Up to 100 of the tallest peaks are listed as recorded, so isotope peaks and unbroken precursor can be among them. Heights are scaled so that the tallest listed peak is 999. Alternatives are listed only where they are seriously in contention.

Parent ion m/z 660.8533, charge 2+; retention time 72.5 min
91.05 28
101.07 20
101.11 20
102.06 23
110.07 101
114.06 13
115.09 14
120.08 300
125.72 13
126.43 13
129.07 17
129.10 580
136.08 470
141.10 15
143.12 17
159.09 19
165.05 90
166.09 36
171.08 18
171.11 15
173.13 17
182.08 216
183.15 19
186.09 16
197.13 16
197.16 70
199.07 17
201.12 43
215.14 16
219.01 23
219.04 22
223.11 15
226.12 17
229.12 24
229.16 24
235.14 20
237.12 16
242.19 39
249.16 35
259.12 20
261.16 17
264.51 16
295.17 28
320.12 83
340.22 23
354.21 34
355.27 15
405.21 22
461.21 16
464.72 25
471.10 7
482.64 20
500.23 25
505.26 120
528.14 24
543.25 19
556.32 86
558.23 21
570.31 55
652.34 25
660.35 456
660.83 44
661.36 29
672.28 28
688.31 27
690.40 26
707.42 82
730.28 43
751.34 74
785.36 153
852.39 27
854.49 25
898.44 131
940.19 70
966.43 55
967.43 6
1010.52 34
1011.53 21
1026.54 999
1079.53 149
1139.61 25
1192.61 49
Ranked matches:
- KLINTHFGDLY [99%]
Modifications: none
Elemental formula: C62H93N15O17
Calculated mass: 1319.6874 Da
Precursor mass error: +3.5 ppm
Bond coverage: 9 of 10
Organism: Homo sapiens
Order not fixed by the main ion series: G8-D9
Assigned peaks: a1 = 101.11; H immonium = 110.07; F immonium = 120.08; Y immonium = 136.08; y1 = 182.08; DL-CO internal = 201.12; DL internal = 229.12; b2 = 242.19; y2 = 295.17; FGD internal = 320.12; b6++ = 354.21; b3 = 355.27; b9-NH3++ = 505.26; b10++ = 570.31; parent-NH3++ = 652.34; b6-NH3 = 690.40; b6 = 707.42; y6 = 751.34; y7 = 852.39; b7 = 854.49; y8 = 966.43; y8 M+1 = 967.43; b9 = 1026.54; y9 = 1079.53; b10 = 1139.61; y10 = 1192.61

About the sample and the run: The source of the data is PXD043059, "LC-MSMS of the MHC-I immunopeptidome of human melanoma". Source organism: Homo sapiens. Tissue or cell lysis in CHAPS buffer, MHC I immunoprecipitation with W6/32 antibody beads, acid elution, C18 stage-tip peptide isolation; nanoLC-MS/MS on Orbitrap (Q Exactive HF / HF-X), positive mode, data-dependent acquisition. Recorded for this sample: extract: MHC class I immunoprecipitated peptides. No enzymatic digestion preceded the measurement of these peptides.